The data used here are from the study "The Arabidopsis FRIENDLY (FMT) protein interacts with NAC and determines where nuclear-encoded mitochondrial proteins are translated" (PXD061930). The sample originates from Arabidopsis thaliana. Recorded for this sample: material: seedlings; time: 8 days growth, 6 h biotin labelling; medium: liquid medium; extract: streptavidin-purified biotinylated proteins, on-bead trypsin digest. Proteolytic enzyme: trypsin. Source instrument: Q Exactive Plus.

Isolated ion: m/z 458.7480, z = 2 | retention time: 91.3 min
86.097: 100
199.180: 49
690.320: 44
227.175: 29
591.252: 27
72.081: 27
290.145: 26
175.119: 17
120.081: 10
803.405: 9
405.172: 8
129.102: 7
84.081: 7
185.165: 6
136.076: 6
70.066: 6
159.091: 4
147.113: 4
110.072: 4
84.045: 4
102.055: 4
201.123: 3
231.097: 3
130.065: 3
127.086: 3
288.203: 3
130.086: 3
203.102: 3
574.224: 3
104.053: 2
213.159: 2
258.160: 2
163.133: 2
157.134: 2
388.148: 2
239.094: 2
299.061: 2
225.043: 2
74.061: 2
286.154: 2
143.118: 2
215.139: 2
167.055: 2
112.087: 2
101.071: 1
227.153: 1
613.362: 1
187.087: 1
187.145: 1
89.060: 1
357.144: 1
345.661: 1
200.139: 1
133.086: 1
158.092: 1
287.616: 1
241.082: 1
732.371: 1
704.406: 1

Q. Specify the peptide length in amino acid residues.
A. 7 residues.

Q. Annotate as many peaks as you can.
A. y1 +R = 175.119, y2 +D = 290.145, y3 +D = 405.172, y4 +W = 591.252, y5 +V = 690.320, y5++ = 345.661, y6 +L = 803.405, b2 +LL = 227.175, y1-NH3 = 158.092, y3-NH3 = 388.148, y4-NH3 = 574.224, y4-NH3++ = 287.616, a2 = 199.180, internal-LV-CO = 185.165, internal-LV = 213.159, internal-VW-CO = 258.160, internal-VW = 286.154, imm. V = 72.081, imm. L/I = 86.097, imm. R-NH3 = 112.087, imm. W = 159.091

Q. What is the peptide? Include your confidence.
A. LLVWDDR, 99%

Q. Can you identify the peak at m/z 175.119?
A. m/z 175.119 corresponds to y1, i.e. the last residue (R), charge 1+.

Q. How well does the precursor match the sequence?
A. Calculation gives m/z 458.7480, hence an error of 0.0 ppm.